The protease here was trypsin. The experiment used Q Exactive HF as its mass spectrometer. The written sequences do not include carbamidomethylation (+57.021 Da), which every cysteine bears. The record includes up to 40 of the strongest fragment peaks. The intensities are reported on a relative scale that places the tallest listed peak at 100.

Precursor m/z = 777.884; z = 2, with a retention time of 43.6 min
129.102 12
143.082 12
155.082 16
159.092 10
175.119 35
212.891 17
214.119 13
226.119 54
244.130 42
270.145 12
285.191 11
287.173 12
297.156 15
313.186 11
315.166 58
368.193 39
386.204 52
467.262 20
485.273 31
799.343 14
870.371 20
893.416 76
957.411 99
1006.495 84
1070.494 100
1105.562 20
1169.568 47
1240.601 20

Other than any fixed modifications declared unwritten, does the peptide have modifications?
Yes, the peptide bears oxidation on M12.

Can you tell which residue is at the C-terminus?
Arginine, written R.

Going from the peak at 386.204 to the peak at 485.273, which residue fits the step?
Gap of 99.069 observed, consistent with residue mass 99.068 for valine (V).

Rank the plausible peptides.
ATAAAVLSANYM[+15.9949]AER
How sure: 99%

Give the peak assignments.
143.082 int. AA, 155.082 b2-H2O, 175.119 y1, 214.119 int. AAA, 226.119 b3-H2O, 244.130 b3, 287.173 a4, 297.156 b4-H2O, 313.186 int. AAAV, 315.166 b4, 368.193 b5-H2O, 386.204 b5, 467.262 b6-H2O, 485.273 b6, 799.343 y6, 870.371 y7, 893.416 y8-CH4SO, 957.411 y8, 1006.495 y9-CH4SO, 1070.494 y9, 1105.562 y10-CH4SO, 1169.568 y10, 1240.601 y11

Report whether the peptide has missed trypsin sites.
None.

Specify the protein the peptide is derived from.
Glycine dehydrogenase (decarboxylating) (gcvP, A0A4Y4BAK5, Microbacterium maritypicum), residues 788 to 802.

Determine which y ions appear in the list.
y1, y6, y7, y8, y9, y10 and y11.